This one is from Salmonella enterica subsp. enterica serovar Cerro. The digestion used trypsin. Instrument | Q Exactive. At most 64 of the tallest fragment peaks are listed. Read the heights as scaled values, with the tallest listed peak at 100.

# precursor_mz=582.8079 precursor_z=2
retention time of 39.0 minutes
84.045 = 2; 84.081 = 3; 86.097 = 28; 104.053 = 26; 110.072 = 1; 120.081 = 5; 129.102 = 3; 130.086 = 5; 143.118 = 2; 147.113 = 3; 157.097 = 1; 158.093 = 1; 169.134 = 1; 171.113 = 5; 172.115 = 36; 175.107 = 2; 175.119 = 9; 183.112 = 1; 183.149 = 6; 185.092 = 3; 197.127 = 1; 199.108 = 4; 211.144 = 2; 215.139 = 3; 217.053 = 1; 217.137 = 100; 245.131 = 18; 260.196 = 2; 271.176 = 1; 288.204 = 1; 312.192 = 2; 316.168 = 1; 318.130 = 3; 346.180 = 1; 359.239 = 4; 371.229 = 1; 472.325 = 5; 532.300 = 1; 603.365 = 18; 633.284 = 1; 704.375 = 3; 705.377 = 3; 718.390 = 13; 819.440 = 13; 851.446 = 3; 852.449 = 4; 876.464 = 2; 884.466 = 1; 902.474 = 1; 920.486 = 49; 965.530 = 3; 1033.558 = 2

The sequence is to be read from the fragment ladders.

The precursor at m/z 582.8079, charge 2+, has a neutral mass of 1163.601 Da.

Beginning at water plus a proton (19.018), read the y ions from the C-terminus:
y1 175.119: +156.101 = R
y2 288.204: +113.085 = L/I
y3 359.239: +71.035 = A
y4 472.325: +113.086 = L/I
y5 603.365: +131.040 = M
y6 718.390: +115.025 = D
y7 819.440: +101.050 = T
y8 920.486: +101.046 = T
Intact peptide (MH+) less the final y ion: 244.12 = a mass that would fit F + P, or L/I + M

b series read N-terminus first; origin at a proton (1.007):
b2 245.131: +244.124 = a mass that would fit F + P, or L/I + M
b3 346.180: +101.049 = T

Reading, N- to C-terminus: <244.124>TTDMLALR (unresolved stretches are given as masses). L stands for leucine or isoleucine, which have the same mass.

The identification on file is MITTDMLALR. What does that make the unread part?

244.124 Da is MI, whose residues add up to 244.125.
Total: 1163.604 Da calculated, 1163.601 Da from the precursor.

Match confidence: 99%
Labelled peaks:
* 86.10 = imm(L/I)
* 104.05 = imm(M)
* 158.09 = y1-NH3
* 175.12 = y1
* 197.13 = int. IT-H2O
* 215.14 = int. IT
* 217.14 = a2
* 245.13 = b2
* 271.18 = y2-NH3
* 288.20 = y2
* 316.17 = int. MLA
* 318.13 = int. TTD
* 346.18 = b3
* 359.24 = y3
* 472.33 = y4
* 603.37 = y5
* 718.39 = y6
* 819.44 = y7
* 902.47 = y8-H2O
* 920.49 = y8